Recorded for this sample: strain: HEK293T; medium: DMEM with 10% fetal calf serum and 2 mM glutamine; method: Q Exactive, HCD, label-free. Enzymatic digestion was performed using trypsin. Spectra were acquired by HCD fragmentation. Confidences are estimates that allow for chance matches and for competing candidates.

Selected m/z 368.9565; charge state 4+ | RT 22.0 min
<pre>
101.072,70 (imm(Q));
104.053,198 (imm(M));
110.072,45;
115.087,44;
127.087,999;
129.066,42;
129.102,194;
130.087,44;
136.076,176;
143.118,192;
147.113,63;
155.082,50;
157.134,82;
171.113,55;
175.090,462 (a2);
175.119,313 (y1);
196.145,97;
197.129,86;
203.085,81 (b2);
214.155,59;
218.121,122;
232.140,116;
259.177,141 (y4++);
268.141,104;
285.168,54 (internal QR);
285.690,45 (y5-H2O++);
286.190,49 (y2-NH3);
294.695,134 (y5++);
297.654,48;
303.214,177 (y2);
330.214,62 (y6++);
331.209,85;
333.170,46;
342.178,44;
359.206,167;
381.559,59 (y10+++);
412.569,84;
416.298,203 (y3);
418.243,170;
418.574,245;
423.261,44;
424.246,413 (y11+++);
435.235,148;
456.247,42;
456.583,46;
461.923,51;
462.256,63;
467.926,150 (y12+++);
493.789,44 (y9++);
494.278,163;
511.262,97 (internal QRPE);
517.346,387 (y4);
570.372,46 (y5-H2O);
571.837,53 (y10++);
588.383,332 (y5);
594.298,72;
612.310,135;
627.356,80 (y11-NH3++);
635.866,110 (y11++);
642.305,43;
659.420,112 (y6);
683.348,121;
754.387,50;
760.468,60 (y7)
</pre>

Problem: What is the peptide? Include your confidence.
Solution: AMQRPETAATLKR [99%]